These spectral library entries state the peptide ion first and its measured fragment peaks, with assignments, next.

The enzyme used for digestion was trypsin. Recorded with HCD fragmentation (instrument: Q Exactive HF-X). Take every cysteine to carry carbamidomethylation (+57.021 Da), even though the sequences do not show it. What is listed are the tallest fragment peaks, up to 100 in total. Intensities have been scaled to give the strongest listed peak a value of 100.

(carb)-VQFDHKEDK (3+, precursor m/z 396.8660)
101.073[4] [Imm-Q];102.057[4] [Imm-E];104.055[8];107.051[2];110.073[6] [Imm-H]
115.088[37] [a1];117.104[3];119.051[4];120.083[38] [Imm-F];129.104[30] [y1-H2O]
130.088[8] [y1-NH3];131.083[10];136.078[100];143.083[10] [b1];147.046[3]
147.115[12] [y1];159.079[7];173.131[5];175.121[19];177.105[3]
185.098[2];193.614[25];201.126[3];202.089[3];205.100[4]
211.111[2];212.604[3];226.122[3];228.137[4];231.115[4]
233.609[4];244.134[2] [y2-H2O];247.111[51];248.144[2];249.163[51]
251.128[5];254.117[2] [b2-NH3];260.146[3] [y4²⁺];262.144[12] [y2];265.121[15]
266.165[2];272.138[3];274.148[3];275.106[22];277.159[5]
279.102[2];289.165[9];304.166[44];319.670[3] [y5-H2O²⁺];328.676[12] [y5²⁺]
339.670[15];356.166[4];368.210[3];369.193[7];373.179[4] [y3-H2O]
375.188[12];377.187[4] [y6-H2O²⁺];385.516[2];386.221[90];390.136[5]
391.183[4];391.559[2];394.703[3];403.236[3];409.701[3]
418.706[68];419.198[17];441.707[2];450.720[6] [y7-H2O²⁺];451.216[3] [y7-NH3²⁺]
459.726[12] [y7²⁺];475.248[17];483.208[2];497.237[2];501.248[22]
505.744[5];506.238[15];510.235[3] [int. DHKE];514.750[13] [y8-H2O²⁺];515.244[26] [y8-NH3²⁺]
519.284[5] [y4];523.756[4] [y8²⁺];531.304[2];533.245[10] [b4];547.291[17]
556.779[6];589.301[9];638.328[2] [y5-H2O];639.300[3];646.326[21]
656.343[5] [y5];678.333[18];749.368[9];750.351[2];768.347[2]
771.373[5] [y6];772.351[2];836.404[23];883.363[3];901.393[2]
Probability: 0.90

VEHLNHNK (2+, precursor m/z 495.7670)
101.073[5];102.057[3] [Imm-E];110.073[25] [Imm-H];110.602[3];129.104[27] [y1-H2O]
130.088[6] [y1-NH3];136.065[5];136.078[23];147.114[13] [y1];154.734[3]
155.084[4];171.117[3];175.121[7];183.117[3];185.105[8]
201.126[24] [a2];217.469[5];217.491[6];223.158[7];226.121[3]
229.122[13] [b2];244.134[4] [y2-NH3];249.164[7];251.154[9];252.113[6]
261.159[12] [y2];261.666[8];262.154[51];267.112[7];268.180[10]
285.152[6];285.207[6];300.921[9];300.962[5];302.121[4]
308.654[3];320.683[3];329.199[12];343.197[7];348.169[4] [b3-H2O]
351.691[4];352.687[8];361.198[18];364.190[4];364.689[4]
366.184[20] [b3];372.704[6];373.196[15] [y6-NH3²⁺];375.197[10];377.182[5]
381.198[3];381.709[50] [y6²⁺];385.742[23];390.239[3];398.220[7] [y3]
399.738[3];400.243[4];409.223[4];409.736[3];417.741[29]
417.813[7];423.227[3];423.730[4];428.707[4];431.737[5]
432.227[3];437.229[16] [y7-H2O²⁺];437.725[8];446.232[10] [y7²⁺];469.589[5]
478.231[9];486.759[7] [precursor-H2O²⁺];487.256[10] [precursor-NH3²⁺];502.261[4] [int. HLNH];512.263[14] [y4]
565.269[12];569.300[4];586.324[6];593.313[4] [b5];604.279[5]
608.320[7] [y5-NH3];615.861[7];617.291[5];622.287[100];625.352[17] [y5]
657.394[3];685.385[7];702.384[4];721.393[5];730.376[7] [b6]
732.362[6];733.349[3];735.371[10];745.382[5] [y6-NH3];746.397[3]
749.383[13];762.410[20] [y6];862.447[4];876.404[3];891.456[4] [y7]
Probability: 0.99

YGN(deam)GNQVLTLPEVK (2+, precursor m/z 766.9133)
101.072[4] [Imm-Q];110.072[4];120.083[6];129.104[22] [y1-H2O];130.088[8] [y1-NH3]
136.078[39] [Imm-Y];143.119[3];145.062[4];147.115[19] [y1];157.098[3]
175.121[7];183.151[3];185.094[3];193.099[4] [a2];197.130[2] [int. LT-H2O]
199.109[3] [int. PE-CO];199.182[4];200.141[3] [int. QV-CO];201.125[3];203.105[5]
215.142[3] [int. LT];217.087[3];217.112[2];219.115[3];221.095[8] [b2]
227.106[14] [int. PE];227.177[3];228.136[4] [int. QV];228.175[2] [y2-H2O];231.100[5]
243.111[5] [int. NQ];246.184[27] [y2];249.163[10];273.089[2];277.157[4]
287.102[5] [int. N(deam)GN];300.952[5];305.164[2];322.189[5];326.175[9] [int. PEV]
342.178[3] [int. NQV];344.124[4] [int. GN(deam)GN];357.215[3] [y3-H2O];365.150[3] [a4];375.227[3] [y3]
393.145[3] [b4];398.133[2];399.205[2] [int. GNQV];415.160[5] [int. N(deam)GNQ];444.156[4]
454.266[4] [y4-H2O];455.153[4];462.165[3];471.273[3];472.283[100] [y4]
480.174[3];490.163[5] [b5-NH3];497.204[3];507.190[6] [b5];514.229[4]
524.214[3];554.225[4];561.322[6];585.367[18] [y5];600.204[4]
601.320[3];618.225[13] [b6-NH3];618.330[3];635.247[5] [b6];686.415[38] [y6]
689.295[5];716.299[3] [b7-H2O];717.289[6] [b7-NH3];734.313[5] [b7];738.394[4]
748.390[3];749.376[3];757.890[2] [precursor-H2O²⁺];799.503[53] [y7];802.374[2]
830.374[3] [b8-NH3];847.387[4] [b8];880.495[5];898.575[31] [y8];928.511[8]
930.435[4] [b9-H2O];948.434[2] [b9];1009.595[5] [y9-NH3];1026.649[7];1027.623[3]
1041.590[4];1043.514[3] [b10-H2O];1061.523[3] [b10];1121.631[6];1140.662[4] [y10]
1170.626[3];1197.675[4] [y11];1257.685[7];1312.714[3] [y12];1369.729[3] [y13]
Probability: 0.99

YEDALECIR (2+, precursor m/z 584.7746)
101.073[5];102.057[5] [Imm-E];110.073[3];119.051[3];120.082[6]
129.104[15];130.088[5];136.078[100] [Imm-Y];143.120[12];147.114[8]
158.095[4] [y1-NH3];159.078[3];159.094[2];169.136[3];171.115[12]
171.152[2];173.131[2];175.121[13] [y1];185.095[2];185.167[29]
186.126[2];187.074[3];187.147[2];195.080[3];197.131[5]
199.111[15];201.125[5];202.089[5];212.106[5];213.163[19]
215.143[3];225.163[2];227.106[54];229.120[4];243.138[2]
247.111[2];249.164[3];259.078[3];261.161[2];265.122[43] [a2]
270.185[6];288.208[2] [y2];293.117[19] [b2];294.150[6];300.161[4] [int. DAL]
300.940[5];311.177[7];316.118[2] [int. EDA];329.100[2];340.191[14]
346.189[3];369.098[4];408.145[11] [b3];415.230[10];418.294[2]
438.228[2];438.727[6] [y7²⁺];448.239[8] [y3];471.774[2];479.185[3] [b4]
543.791[3];567.344[5];575.839[2];577.285[19] [y4];603.356[4]
605.310[12];644.355[3];663.308[3];685.430[3];686.438[7]
690.368[18] [y5];704.382[7];727.298[6];732.397[3];756.467[3]
757.479[6];761.409[17] [y6];792.351[3];801.439[7];829.452[50]
851.418[3];856.351[5];856.543[5];857.545[8];869.437[2]
875.444[3];876.437[62] [y7];891.419[9];900.508[5];942.534[11]
955.406[7];956.422[5];956.619[2];980.461[2];982.552[2]
987.467[4] [y8-H2O];1005.480[11] [y8];1039.592[4];1040.538[2];1071.578[5]
Probability: 0.99